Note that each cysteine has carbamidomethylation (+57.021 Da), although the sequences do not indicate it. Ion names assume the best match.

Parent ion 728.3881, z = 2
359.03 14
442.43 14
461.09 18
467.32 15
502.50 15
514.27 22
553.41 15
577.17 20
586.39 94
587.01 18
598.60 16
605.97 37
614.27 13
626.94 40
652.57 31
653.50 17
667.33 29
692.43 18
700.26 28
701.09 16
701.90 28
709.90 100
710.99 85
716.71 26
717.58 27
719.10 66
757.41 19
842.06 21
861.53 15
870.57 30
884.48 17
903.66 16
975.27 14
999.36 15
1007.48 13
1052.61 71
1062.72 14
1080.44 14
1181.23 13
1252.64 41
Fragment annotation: 586.39 y6, 614.27 y12++, 626.94 b12++, 719.10 parent-H2O++, 757.41 b7, 870.57 b8, 884.48 y9, 999.36 y10, 1062.72 b10-H2O, 1080.44 b10, 1252.64 b12
Top hit: DLLDDGKLPLTAAN, probability 99%
Modifications: none
Elemental formula: C63H106N16O23
Calculated monoisotopic mass: 1454.7617 Da
Share of listed intensity explained: 32%
Bonds covered: 7 of 13
Peptide ends: one end was not made by the enzyme
Residues whose order the peaks leave open: D1-L2, L3-D4, G6-K7, P9-L10, T11-A12, A13-N14

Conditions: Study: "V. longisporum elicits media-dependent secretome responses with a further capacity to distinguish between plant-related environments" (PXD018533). The sample material stems from Verticillium longisporum. Recorded for this sample: strain: Vl43; material: culture supernatant (exoproteome); medium: simulated xylem medium; time: 4 days in test medium after 4 days pre-culture. Proteins were cut into peptides with trypsin. Acquired on LTQ Orbitrap Velos with CID. Fragments were measured at unit resolution, so match them within 0.5 m/z.